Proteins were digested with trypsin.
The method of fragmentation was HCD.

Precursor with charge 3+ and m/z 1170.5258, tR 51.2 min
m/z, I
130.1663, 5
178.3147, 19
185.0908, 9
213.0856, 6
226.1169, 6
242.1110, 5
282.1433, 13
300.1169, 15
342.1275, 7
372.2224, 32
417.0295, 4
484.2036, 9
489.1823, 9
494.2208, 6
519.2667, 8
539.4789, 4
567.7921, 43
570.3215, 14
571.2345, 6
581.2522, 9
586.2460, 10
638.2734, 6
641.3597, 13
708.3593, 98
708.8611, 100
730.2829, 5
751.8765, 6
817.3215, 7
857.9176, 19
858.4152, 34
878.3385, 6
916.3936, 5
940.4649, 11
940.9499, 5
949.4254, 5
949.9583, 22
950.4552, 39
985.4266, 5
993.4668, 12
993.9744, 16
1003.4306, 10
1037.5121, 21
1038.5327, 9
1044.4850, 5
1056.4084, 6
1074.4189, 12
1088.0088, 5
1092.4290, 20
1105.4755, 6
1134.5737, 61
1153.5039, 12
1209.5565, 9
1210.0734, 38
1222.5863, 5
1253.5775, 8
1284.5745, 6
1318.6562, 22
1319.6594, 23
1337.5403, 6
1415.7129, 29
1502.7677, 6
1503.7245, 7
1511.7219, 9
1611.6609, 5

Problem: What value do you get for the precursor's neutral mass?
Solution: It comes to 3508.556 Da, via (m/z − 1.00728) × 3.

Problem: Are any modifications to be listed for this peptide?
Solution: Negative.

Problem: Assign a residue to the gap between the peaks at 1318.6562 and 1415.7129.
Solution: The residue matching the gap of 97.0567 is proline (P), residue mass 97.0528.

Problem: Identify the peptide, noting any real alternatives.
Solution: ETEEPGSSSTSPFTSSPSPDSPPSPPPSDAPTPQK [high, 99%]

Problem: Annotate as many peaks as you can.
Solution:
y3	372.2224
y5	570.3215
y6	641.3597
y9	940.4649
y10	1037.5121
y10(2+)	519.2667
y11	1134.5737
y11(2+)	567.7921
y13	1318.6562
y14	1415.7129
y14(2+)	708.3593
y15(2+)	751.8765
y17(2+)	857.9176
y19(2+)	949.9583
y20(2+)	993.4668
y24(2+)	1209.5565
b4	489.1823
b7	730.2829
b8	817.3215
b11	1092.4290
b16	1611.6609
y19-H2O(2+)	940.9499
b2-H2O	213.0856
b3-H2O	342.1275
b11-H2O	1074.4189
int. SP	185.0908
int. PQ	226.1169
int. PGS	242.1110
int. PSP	282.1433
int. SPD	300.1169
int. PSPDS	484.2036
int. PDSPP	494.2208
int. PSPDSP	581.2522
y14(2+)+i	708.8611
y17(2+)+i	858.4152
y19(2+)+i	950.4552
y20(2+)+i	993.9744
y13+i	1319.6594

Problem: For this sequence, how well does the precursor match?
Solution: Using the theoretical m/z of 1170.5287, one obtains an error of -2.4 ppm.

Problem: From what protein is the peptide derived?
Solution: DnaJ homolog 1, mitochondrial (RHTO0S_02e11342g, A0A061AHV9, Rhodotorula toruloides), residues 447 to 481 (shared; other genes: 2).

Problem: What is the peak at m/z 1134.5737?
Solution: m/z 1134.5737 is due to y11, that is, the last 11 residues (PPPSDAPTPQK), charge 1+.